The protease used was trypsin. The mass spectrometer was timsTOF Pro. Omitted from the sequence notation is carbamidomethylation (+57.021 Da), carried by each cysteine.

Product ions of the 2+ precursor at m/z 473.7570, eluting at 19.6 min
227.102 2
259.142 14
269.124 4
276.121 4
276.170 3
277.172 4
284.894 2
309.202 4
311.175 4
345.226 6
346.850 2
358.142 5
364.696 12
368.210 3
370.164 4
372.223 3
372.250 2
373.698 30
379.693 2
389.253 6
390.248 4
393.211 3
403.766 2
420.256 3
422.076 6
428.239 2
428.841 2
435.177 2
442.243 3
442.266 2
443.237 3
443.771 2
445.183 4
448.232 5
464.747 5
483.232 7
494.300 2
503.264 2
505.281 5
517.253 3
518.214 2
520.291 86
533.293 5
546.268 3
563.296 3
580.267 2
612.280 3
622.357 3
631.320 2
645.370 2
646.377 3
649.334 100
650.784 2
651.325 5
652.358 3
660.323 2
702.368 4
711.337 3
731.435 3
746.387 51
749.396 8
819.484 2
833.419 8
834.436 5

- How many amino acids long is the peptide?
  Its length is 8 residues.

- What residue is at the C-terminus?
  Arginine, i.e. R.

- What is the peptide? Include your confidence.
  LSPEMLTR
Estimated confidence: 99%

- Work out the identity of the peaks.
  227.102,internal PE
259.142,y2-NH3
276.170,y2
358.142,internal PEM
364.696,y6-H2O++
372.223,y3-NH3
373.698,y6++
389.253,y3
464.747,p-H2O++
503.264,y4-NH3
520.291,y4
631.320,y5-H2O
649.334,y5
746.387,y6
833.419,y7

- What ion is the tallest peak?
  The signal at m/z 649.334 corresponds to y5, namely the last 5 residues (EMLTR), charge 1+.